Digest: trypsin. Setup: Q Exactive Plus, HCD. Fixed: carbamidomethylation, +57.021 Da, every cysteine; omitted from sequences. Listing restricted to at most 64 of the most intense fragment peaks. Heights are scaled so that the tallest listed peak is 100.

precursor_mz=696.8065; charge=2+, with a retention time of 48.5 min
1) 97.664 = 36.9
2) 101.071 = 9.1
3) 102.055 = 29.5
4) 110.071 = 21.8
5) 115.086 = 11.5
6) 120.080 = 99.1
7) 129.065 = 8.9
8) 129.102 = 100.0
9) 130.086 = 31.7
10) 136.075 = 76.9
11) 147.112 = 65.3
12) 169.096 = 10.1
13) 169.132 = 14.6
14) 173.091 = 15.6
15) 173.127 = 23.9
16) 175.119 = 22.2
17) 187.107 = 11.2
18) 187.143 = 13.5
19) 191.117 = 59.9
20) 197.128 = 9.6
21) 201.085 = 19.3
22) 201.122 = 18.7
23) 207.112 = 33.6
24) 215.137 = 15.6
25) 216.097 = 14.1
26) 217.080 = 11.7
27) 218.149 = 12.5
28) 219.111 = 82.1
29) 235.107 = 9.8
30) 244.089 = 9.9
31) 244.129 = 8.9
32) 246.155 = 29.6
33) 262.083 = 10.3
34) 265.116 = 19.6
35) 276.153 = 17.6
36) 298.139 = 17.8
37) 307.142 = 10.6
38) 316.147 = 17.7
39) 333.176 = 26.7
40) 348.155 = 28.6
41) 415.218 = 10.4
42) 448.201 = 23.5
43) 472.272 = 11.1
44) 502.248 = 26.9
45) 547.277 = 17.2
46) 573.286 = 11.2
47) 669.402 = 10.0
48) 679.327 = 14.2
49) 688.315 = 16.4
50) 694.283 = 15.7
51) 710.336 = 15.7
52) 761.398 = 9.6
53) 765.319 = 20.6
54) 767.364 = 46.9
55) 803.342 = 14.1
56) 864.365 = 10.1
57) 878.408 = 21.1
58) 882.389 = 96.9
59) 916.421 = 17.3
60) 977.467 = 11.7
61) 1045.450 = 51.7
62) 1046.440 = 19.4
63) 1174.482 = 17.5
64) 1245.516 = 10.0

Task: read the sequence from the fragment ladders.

Given a precursor m/z of 696.8065 and a charge of 2+, the neutral mass equals 1391.598 Da.

y series read C-terminus first; origin at water plus a proton (19.018):
y1 175.119: +156.101 = R
y2 246.155: +71.036 = A
y ion 547.277: +301.122 = a gap consistent with D + W
y ion 710.336: +163.059 = Y
y ion 767.364: +57.028 = G
y ion 882.389: +115.025 = D
y ion 1045.450: +163.061 = Y
y ion 1174.482: +129.032 = E
y ion 1245.516: +71.034 = A
From the final y ion to the whole peptide (MH+): 147.09 = F

b series, read from the N-terminus, beginning at a proton (1.007):
b2 219.111: +218.104 = a gap consistent with A + F
b3 348.155: +129.044 = E

These steps get as far as FAEYDGY{301.122}AR, leaving the gaps open.

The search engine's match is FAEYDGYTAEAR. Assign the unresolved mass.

301.122: TAE, 301.127 by calculation
Total: 1391.599 Da calculated, 1391.598 Da from the precursor.

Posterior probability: 99%
Identified fragments: 102.055 imm E, 120.080 imm F, 136.075 imm Y, 173.091 TA internal, 175.119 y1, 191.117 a2, 201.085 AE internal, 219.111 b2, 246.155 y2, 265.116 YT internal, 348.155 b3, 547.277 y5, 710.336 y6, 767.364 y7, 864.365 y8-H2O, 882.389 y8, 1045.450 y9, 1174.482 y10, 1245.516 y11